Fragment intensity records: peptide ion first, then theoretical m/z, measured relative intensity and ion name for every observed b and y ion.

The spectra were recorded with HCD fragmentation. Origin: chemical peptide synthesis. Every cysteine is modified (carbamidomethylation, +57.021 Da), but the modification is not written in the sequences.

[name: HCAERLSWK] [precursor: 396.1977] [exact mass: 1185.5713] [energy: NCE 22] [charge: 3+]
mz	abundance	annotation
147.113	0.169	y1
298.097	0.083	b2
327.642	0.050	b5^2
333.192	0.017	y2
345.208	0.067	y5^2
384.185	0.035	b6^2
420.224	0.033	y3
427.701	0.222	b7^2
445.248	0.228	y7^2
498.177	0.033	b4
520.740	0.470	b8^2
525.263	1.000	y8^2
533.308	0.032	y4
854.394	0.082	b7
$$$$

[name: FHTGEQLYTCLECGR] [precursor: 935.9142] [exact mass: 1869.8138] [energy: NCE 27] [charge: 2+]
mz	abundance	annotation
232.140	0.016	y2
285.135	1.000	b2
386.182	0.231	b3
392.171	0.127	y3
521.214	0.059	y4
572.246	0.127	b5
634.298	0.064	y5
700.305	0.153	b6
793.851	0.069	y13^2
794.328	0.112	y6
813.389	0.165	b7
862.380	0.425	y14^2
895.376	0.278	y7
976.452	0.122	b8
1058.439	0.404	y8
1077.500	0.028	b9
1171.523	0.260	y9
1299.582	0.213	y10
1428.625	0.081	y11
1479.657	0.065	b12
1485.646	0.407	y12
1586.694	0.803	y13
$$$$

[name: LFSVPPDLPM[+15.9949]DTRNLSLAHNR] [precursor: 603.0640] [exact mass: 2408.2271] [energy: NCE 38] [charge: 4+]
mz	abundance	annotation
175.119	0.331	y1
233.130	0.070	y6^3
261.160	0.429	b2
289.162	0.093	y2
348.192	0.194	b3
349.191	0.059	y6^2
426.221	0.119	y3
447.260	0.033	b4
497.258	0.113	y4
540.805	0.044	y9^2
591.329	1.000	y10^2
610.342	0.080	y5
622.648	0.051	y16^3
648.842	0.079	y11^2
654.999	0.124	y17^3
697.374	0.101	y6
722.360	0.098	y12^2
770.886	0.241	y13^2
827.428	0.139	y14^2
884.942	0.047	y15^2
924.501	0.074	y8
933.468	0.195	y16^2
$$$$

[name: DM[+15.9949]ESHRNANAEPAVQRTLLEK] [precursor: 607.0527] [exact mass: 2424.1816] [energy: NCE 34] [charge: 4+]
mz	abundance	annotation
147.113	0.845	y1
263.070	0.301	b2
276.155	0.248	y2
385.568	0.058	y10^3
386.656	0.040	b6^2
389.239	0.080	y3
392.112	0.067	b3
443.677	0.157	b7^2
479.196	0.134	b8^2
493.803	0.094	y8^2
536.217	0.316	b9^2
571.736	0.305	b10^2
577.848	1.000	y10^2
604.003	0.143	y16^3
636.257	0.552	b11^2
641.962	0.088	b17^3
649.689	0.173	y17^3
677.888	0.105	y12^2
678.699	0.422	y18^3
679.657	0.092	b18^3
717.352	0.090	b19^3
721.714	0.455	y19^3
760.366	0.104	b20^3
887.531	0.135	y7
986.599	0.100	y8
1154.689	0.284	y10
$$$$

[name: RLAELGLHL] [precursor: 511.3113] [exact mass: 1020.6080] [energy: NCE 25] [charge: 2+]
mz	abundance	annotation
132.102	0.011	y1
269.161	0.341	y2
341.230	0.007	b3
377.235	0.006	b7^2
382.245	0.017	y3
439.266	0.026	y4
445.764	1.000	b8^2
470.272	0.059	b4
552.350	0.036	y5
583.356	0.029	b5
640.378	0.065	b6
753.462	0.652	b7
865.514	0.016	y8
890.521	0.015	b8
$$$$

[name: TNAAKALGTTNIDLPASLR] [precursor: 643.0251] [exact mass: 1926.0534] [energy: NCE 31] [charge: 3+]
mz	abundance	annotation
175.119	0.083	y1
216.098	0.293	b2
272.166	0.192	y5^2
287.135	0.117	b3
288.203	0.017	y2
328.708	0.016	y6^2
358.172	0.047	b4
375.235	0.038	y3
414.732	0.007	b9^2
442.764	0.010	y8^2
446.272	0.084	y4
465.256	0.011	b10^2
486.267	0.021	b5
522.278	0.046	b11^2
543.325	1.000	y5
557.304	0.071	b6
578.820	0.037	b12^2
636.333	0.013	b13^2
656.409	0.378	y6
670.388	0.099	b7
721.404	0.004	y14^2
727.410	0.042	b8
771.436	0.718	y7
785.452	0.014	y15^2
820.970	0.006	y16^2
828.457	0.086	b9
856.489	0.014	y17^2
884.520	0.105	y8
913.510	0.005	y18^2
929.505	0.046	b10
998.563	0.073	y9
1043.548	0.122	b11
1099.611	0.013	y10
1156.632	0.007	b12
1200.658	0.005	y11
1257.680	0.012	y12
1271.659	0.029	b13
1370.764	0.008	y13
1384.743	0.004	b14
$$$$

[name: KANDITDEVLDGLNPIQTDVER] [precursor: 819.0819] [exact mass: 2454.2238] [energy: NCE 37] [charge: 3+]
mz	abundance	annotation
175.119	0.224	y1
200.139	0.018	b2
304.162	0.077	y2
314.182	0.027	b3
403.230	0.291	y3
429.209	0.100	b4
444.209	0.071	b8^2
479.254	0.117	y8^2
493.743	0.028	b9^2
518.257	0.088	y4
536.275	0.014	y9^2
542.293	0.111	b5
619.305	0.233	y5
643.341	0.061	b6
747.363	0.473	y6
758.368	0.149	b7
860.447	0.172	y7
887.411	0.327	b8
957.500	1.000	y8
986.479	0.344	b9
1071.532	0.287	y19^2
1071.543	0.287	y9
1099.563	0.063	b10
1184.627	0.030	y10
1214.590	0.048	b11
1241.648	0.069	y11
1271.611	0.111	b12
1356.675	0.070	y12
1469.759	0.021	y13
1498.738	0.016	b14
$$$$

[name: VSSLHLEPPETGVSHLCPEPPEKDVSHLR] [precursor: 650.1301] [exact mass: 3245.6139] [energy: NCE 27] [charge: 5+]
mz	abundance	annotation
175.119	0.073	y1
187.108	0.180	b2
288.203	0.039	y2
383.708	0.104	b7^2
393.216	0.032	y10^3
427.746	0.054	y7^2
432.235	0.191	b8^2
468.581	0.029	y12^3
480.761	0.049	b9^2
512.294	0.047	y4
524.283	0.078	b5
540.793	0.089	y9^2
545.282	0.051	b10^2
589.320	0.943	y10^2
595.806	0.027	b11^2
605.305	0.121	y15^3
611.362	0.057	y5
624.317	0.034	b12^2
634.316	0.094	y16^3
637.367	0.088	b6
667.339	0.273	y17^3
686.346	0.237	y18^3
702.367	0.166	y12^2
720.029	0.458	y19^3
726.389	0.121	y6
755.372	0.045	b21^3
763.043	0.191	y20^3
766.409	1.000	b7
782.383	0.194	y13^2
795.394	0.531	y21^3
827.745	0.683	y22^3
838.925	0.097	y14^2
863.462	0.091	b8
908.453	0.065	y24^3
950.970	0.053	y16^2
983.527	0.032	y8
1177.632	0.063	y10
$$$$

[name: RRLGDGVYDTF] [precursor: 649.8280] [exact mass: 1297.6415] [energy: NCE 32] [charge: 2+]
mz	abundance	annotation
166.086	0.069	y1
267.134	0.076	y2
299.675	0.254	b5^2
328.185	0.031	b6^2
377.720	0.043	b7^2
459.251	0.050	b8^2
483.315	0.008	b4
516.765	1.000	b9^2
567.289	0.052	b10^2
598.342	0.090	b5
701.314	0.012	y6
754.432	0.014	b7
1142.548	0.010	y10
$$$$